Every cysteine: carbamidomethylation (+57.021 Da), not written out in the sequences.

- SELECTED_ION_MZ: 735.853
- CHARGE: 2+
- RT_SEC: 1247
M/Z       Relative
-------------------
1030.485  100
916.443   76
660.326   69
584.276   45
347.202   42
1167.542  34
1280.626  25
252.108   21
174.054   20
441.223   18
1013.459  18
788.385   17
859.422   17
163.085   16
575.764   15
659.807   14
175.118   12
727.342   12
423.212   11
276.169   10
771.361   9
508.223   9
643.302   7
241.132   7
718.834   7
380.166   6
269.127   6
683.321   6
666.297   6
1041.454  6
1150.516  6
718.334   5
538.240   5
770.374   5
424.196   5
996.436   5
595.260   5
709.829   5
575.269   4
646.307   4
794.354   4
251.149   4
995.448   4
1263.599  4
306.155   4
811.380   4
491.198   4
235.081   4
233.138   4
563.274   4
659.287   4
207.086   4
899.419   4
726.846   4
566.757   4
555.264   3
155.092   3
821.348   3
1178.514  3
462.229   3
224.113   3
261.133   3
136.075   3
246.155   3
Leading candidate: W[Trp->Kynurenin]LHNGAQPTDTAR
Probability correct: 90%
Calculated mass: 1469.7011 Da
Share of listed intensity explained: 83%
Bonds covered: 12 of 12
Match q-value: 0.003
Protein: Small ribosomal subunit protein bS16 (rpsP, A5FKD9)
Observed mass: 1469.691 Da
Peak identities:
ion	m/z
a1	163.085
y1	175.118
internal-HN-28	224.113
y2	246.155
internal-LH	251.149
internal-HN	252.108
a2	276.169
y3	347.202
internal-HNGA	380.166
b3-18	423.212
b3	441.223
y4	462.229
b4-17	538.240
b4	555.264
y5	563.274
y11-18^2	575.269
y11-17^2	575.764
y11^2	584.276
b5-17	595.260
y6-17	643.302
y6	660.326
b6-17	666.297
b6	683.321
parent-18^2	726.846
parent-17^2	727.342
y7-18	770.374
y7-17	771.361
y7	788.385
b7-17	794.354
b7	811.380
y8	859.422
y9-17	899.419
y9	916.443
y10-17	1013.459
y10	1030.485
y11-17	1150.516
y11	1167.542
y12-17	1263.599
y12	1280.626

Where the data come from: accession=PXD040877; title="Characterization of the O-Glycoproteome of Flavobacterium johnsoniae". The analysed material came from Flavobacterium johnsoniae UW101. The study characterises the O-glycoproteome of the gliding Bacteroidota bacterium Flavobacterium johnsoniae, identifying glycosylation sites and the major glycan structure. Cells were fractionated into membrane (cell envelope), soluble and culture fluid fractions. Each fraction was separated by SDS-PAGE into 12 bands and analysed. Recorded for this sample: strain: UW101; material: soluble fraction; extract: SDS-PAGE gel bands, trypsin digest. Enzymatic digestion was performed using trypsin. The data come from Orbitrap Fusion Lumos.